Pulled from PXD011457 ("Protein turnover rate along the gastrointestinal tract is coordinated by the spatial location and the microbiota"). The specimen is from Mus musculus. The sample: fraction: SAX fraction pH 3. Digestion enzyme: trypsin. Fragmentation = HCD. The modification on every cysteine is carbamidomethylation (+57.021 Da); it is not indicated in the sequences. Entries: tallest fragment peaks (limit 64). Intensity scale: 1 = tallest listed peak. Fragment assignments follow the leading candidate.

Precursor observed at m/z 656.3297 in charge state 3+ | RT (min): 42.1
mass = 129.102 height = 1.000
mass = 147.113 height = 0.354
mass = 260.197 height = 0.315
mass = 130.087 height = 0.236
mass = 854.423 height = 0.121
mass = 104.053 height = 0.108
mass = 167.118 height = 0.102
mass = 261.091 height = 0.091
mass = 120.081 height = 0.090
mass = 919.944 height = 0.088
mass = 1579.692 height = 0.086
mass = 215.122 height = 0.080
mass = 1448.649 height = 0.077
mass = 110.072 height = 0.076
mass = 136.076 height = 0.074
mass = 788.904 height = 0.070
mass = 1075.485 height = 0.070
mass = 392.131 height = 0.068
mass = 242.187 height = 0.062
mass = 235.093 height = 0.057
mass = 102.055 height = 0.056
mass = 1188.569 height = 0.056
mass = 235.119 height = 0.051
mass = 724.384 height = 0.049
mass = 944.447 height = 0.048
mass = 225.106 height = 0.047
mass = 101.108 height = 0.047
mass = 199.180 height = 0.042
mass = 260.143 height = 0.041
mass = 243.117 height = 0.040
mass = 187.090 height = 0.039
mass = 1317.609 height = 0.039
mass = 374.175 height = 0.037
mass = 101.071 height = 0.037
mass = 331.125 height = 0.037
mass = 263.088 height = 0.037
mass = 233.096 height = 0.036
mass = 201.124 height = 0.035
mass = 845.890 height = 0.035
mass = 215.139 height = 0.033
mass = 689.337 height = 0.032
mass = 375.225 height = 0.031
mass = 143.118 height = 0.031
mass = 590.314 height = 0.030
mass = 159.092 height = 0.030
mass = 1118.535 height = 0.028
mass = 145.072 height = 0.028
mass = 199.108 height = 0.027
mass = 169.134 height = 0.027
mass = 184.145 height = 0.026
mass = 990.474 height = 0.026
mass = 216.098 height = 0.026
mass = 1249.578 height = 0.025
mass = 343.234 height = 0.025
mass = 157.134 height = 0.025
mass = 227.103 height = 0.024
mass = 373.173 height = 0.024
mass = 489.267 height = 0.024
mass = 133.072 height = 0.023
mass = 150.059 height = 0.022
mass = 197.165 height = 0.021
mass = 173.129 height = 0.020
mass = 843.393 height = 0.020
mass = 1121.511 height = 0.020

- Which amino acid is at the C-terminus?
  Lysine (K).

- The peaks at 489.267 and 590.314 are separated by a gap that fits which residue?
  Gap of 101.047 observed, consistent with residue mass 101.048 for threonine (T).

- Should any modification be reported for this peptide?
  No.

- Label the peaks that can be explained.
  147.113: y1; 260.197: y2; 375.225: y3; 489.267: y4; 590.314: y5; 724.384: y12^2; 788.904: y13^2; 854.423: y14^2; 919.944: y15^2; 260.143: b2; 689.337: b11^2; 129.102: y1-18; 130.087: y1-17; 242.187: y2-18; 243.117: b2-17; 373.173: b3-18; 187.090: b3-18^2; 845.890: b14-17^2; 101.108: a1; 331.125: internal-TND; 374.175: internal-MEI; 392.131: internal-MME; 101.071: immonium Q; 102.055: immonium E; 104.053: immonium M

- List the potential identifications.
  1. KMMEIMTREVQTNDLK (confident, 99%)

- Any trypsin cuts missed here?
  2, on the C-terminal side of K1 and R8.

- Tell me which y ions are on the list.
  y1, y2, y3, y4, y5, y12, y13, y14 and y15.